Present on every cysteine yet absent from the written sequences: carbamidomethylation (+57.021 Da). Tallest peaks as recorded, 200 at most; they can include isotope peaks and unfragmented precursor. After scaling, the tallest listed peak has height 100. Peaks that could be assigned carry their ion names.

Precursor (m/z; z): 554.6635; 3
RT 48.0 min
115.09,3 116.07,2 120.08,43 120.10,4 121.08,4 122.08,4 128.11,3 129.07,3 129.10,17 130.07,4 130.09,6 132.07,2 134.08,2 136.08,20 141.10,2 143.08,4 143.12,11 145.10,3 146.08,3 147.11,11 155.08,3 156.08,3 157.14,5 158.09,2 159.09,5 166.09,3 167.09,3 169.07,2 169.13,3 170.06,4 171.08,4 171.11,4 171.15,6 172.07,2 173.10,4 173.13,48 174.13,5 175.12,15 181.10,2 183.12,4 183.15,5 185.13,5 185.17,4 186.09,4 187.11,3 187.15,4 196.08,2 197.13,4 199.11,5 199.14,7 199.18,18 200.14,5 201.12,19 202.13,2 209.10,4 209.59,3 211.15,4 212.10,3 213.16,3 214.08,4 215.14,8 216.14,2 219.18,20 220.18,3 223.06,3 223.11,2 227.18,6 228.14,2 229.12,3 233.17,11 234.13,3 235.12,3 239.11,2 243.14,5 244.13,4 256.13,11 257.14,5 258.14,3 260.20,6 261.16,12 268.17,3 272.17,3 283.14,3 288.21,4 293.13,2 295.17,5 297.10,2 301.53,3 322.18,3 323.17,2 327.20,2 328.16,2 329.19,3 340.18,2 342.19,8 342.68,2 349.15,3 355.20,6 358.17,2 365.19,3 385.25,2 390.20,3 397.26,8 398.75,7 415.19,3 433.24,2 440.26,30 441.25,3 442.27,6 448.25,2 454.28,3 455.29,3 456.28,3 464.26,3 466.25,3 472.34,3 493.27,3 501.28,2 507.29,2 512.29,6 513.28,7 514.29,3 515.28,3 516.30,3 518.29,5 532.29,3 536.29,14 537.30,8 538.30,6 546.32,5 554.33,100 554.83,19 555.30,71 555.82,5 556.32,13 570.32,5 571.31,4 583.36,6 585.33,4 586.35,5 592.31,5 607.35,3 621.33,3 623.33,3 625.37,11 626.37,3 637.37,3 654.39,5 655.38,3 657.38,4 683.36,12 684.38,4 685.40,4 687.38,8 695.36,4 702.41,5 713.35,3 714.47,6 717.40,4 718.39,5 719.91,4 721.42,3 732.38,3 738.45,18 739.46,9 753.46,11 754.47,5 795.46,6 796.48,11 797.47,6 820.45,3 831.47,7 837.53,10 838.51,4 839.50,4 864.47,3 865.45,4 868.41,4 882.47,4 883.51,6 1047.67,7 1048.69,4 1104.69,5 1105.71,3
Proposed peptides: no reliable match
Observed mass: 1660.969 Da

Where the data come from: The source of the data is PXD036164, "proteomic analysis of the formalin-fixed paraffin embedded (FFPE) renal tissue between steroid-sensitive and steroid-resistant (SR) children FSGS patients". The sample under study is from Homo sapiens. The sample: material: kidney biopsy, formalin-fixed paraffin-embedded; clinical group: focal segmental glomerulosclerosis (children). Enzyme: trypsin. Acquisition details: instrument Q Exactive HF, fragmentation HCD.